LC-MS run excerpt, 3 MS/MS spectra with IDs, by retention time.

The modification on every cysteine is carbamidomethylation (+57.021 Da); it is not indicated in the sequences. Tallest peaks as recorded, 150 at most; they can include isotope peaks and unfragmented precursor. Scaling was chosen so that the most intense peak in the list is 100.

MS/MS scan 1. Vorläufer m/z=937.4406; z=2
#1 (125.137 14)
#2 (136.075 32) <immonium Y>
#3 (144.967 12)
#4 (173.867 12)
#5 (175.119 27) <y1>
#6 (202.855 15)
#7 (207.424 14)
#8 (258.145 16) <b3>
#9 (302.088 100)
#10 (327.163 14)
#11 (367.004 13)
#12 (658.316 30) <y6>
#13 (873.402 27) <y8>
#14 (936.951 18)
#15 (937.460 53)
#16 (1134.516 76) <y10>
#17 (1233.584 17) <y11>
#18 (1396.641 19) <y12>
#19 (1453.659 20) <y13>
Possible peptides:
1. SLGYGYVNFTNPQ(deam)DAAR - 0.90
PTMs: deamidation on Q13; Neutral mass: 1872.867 Da

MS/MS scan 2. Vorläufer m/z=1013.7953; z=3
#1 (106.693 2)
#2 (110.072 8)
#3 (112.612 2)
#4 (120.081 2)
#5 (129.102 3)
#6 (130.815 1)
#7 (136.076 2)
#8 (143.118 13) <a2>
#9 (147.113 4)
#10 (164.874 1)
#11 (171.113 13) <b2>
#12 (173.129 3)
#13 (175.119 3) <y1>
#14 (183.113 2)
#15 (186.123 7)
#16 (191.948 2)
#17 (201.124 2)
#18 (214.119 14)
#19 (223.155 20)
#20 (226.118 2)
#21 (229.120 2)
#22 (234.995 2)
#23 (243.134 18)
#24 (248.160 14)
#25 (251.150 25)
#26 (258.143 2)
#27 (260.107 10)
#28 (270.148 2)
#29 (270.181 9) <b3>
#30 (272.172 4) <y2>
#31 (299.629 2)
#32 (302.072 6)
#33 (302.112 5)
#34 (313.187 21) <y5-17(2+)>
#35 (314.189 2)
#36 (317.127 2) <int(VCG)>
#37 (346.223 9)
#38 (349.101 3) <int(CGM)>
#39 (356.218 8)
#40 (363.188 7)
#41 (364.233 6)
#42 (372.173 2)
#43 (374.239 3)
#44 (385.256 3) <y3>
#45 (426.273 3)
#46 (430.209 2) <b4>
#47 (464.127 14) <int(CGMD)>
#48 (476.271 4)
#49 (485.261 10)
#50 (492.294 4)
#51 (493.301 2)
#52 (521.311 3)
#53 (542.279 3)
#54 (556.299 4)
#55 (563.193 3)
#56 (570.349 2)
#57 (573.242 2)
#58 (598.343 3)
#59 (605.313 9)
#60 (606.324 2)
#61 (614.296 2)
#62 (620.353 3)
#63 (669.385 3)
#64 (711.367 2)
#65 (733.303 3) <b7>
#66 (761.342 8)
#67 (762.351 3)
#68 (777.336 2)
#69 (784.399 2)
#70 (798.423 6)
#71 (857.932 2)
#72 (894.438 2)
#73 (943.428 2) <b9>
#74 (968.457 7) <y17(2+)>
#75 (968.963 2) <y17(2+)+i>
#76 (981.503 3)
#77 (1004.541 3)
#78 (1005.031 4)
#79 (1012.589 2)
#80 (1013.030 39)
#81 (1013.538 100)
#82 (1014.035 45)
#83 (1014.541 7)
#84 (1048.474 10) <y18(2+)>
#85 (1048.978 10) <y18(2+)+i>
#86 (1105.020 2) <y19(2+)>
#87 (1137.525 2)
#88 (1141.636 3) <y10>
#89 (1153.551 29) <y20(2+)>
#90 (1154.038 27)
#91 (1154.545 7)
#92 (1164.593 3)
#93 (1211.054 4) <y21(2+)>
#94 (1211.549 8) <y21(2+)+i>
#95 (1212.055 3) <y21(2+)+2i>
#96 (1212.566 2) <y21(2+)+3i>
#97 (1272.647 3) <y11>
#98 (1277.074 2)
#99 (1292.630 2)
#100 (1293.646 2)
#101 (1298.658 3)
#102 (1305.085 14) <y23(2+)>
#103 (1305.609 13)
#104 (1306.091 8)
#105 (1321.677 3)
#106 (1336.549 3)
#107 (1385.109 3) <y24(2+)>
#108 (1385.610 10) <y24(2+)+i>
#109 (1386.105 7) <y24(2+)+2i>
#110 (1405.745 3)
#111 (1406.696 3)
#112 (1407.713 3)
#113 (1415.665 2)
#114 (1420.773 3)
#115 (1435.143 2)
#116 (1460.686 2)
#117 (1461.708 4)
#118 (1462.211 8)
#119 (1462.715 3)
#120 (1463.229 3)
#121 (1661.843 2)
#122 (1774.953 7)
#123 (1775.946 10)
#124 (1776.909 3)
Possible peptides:
1. AVVCGMDPICSESSSWMEAAEVEKLPR via the M+1 peak - 0.99
PTMs: only the fixed ones; Neutral mass: 3038.364 Da (M+1 peak)

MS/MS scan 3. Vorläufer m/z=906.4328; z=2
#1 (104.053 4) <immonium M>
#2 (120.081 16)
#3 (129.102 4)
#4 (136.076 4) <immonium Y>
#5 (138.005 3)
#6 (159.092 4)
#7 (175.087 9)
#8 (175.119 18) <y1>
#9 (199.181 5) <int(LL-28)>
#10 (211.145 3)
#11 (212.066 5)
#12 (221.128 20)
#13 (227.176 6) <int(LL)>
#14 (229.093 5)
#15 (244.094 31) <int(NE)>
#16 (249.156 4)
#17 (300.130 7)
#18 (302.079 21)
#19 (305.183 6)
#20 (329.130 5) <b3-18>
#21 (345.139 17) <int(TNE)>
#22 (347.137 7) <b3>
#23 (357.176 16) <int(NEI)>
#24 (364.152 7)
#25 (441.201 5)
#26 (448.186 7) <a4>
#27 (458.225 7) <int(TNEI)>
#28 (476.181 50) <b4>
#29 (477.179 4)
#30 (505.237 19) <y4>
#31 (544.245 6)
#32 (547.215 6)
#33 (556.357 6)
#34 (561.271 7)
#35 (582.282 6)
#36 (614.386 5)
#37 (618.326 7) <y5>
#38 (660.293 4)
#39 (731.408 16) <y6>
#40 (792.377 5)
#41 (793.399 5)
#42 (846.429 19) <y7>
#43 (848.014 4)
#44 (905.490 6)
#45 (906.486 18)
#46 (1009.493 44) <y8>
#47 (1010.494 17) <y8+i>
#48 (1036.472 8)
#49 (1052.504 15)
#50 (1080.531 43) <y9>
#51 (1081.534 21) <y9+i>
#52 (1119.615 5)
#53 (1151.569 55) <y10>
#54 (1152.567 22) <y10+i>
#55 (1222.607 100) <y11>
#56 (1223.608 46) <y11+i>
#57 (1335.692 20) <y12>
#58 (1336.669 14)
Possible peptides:
1. MTNEIAAAYDLLNTDR via the M+1 peak - 0.99
PTMs: none; Neutral mass: 1810.851 Da (M+1 peak)

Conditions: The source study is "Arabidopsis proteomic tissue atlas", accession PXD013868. The sample comes from Arabidopsis thaliana. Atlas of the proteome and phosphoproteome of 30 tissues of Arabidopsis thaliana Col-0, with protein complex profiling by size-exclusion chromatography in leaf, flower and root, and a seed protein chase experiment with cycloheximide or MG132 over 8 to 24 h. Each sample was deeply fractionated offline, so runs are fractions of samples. Experimental condition: strain: Columbia-0; genotype: wild type. The proteins underwent trypsin digestion. These are HCD spectra acquired on Q Exactive HF.